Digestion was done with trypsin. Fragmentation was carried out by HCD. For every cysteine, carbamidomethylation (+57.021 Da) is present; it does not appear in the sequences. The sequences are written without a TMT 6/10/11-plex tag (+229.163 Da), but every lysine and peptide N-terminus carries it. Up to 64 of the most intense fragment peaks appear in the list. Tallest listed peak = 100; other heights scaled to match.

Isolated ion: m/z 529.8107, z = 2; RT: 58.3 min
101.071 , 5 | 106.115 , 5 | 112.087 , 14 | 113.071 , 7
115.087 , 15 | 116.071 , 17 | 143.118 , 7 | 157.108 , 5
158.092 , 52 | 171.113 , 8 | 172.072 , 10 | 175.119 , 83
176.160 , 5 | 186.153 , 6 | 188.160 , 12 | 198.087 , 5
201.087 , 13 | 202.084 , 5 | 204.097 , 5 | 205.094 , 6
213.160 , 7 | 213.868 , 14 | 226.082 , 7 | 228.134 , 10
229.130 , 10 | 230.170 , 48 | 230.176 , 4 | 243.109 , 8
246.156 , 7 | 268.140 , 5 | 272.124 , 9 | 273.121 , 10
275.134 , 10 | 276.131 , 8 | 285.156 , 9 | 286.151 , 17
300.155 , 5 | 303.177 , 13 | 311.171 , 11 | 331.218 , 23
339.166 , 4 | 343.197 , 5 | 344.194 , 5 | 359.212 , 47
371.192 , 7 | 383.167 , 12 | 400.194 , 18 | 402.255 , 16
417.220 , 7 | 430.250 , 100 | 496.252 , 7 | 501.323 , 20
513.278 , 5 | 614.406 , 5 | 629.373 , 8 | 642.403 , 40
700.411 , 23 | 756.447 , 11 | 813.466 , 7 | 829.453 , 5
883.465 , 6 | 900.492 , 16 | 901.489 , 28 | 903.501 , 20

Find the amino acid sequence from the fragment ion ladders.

The precursor appears at m/z 529.8107 with charge 2+; its neutral mass is 1057.607 Da.

y series | from C-terminus | start H2O + H+ (19.018):
y1 175.119: +156.101 = R
y2 246.156: +71.037 = A
y3 303.177: +57.021 = G
y4 417.220: +114.043 = N
y6 629.373: +212.153 = a gap, perhaps L/I + V
y7 700.411: +71.038 = A
Step from the final y ion to the whole peptide (MH+): 358.20 = E with the terminal +229.16

b ions, from the N-terminus, starting at a proton (1.007):
b1 359.212: +358.205 = E with the terminal +229.16
b2 430.250: +71.038 = A
b4 642.403: +212.153 = a gap, perhaps L/I + V
b5 756.447: +114.044 = N
b6 813.466: +57.019 = G
Gap between the last b ion and the whole peptide (MH+, less water): 227.14 = a gap, perhaps A + R, or L/I + N, or Q + V

These steps get as far as EA<gap 212.153>NGAR, leaving the gaps open.

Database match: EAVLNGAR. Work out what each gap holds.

212.153 Da is VL, whose residues add up to 212.152.
The whole peptide comes to 1057.608 Da, against 1057.607 measured.

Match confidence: very strong
Fragment matches:
175.119  y1 +R
246.156  y2 +A
303.177  y3 +G
417.220  y4 +N
629.373  y6 +VL
700.411  y7 +A
359.212  b1 +E
430.250  b2 +A
642.403  b4 +VL
756.447  b5 +N
813.466  b6 +G
157.108  y1-18
158.092  y1-17
229.130  y2-17
286.151  y3-17
400.194  y4-17
513.278  y5-17
331.218  a1
402.255  a2
501.323  a3
614.406  a4
143.118  int. AV-28
171.113  int. AV
172.072  int. NG
213.160  int. VL
228.134  int. LN
243.109  int. NGA
285.156  int. LNG
112.087  Imm-R-17
230.170  cleaved tag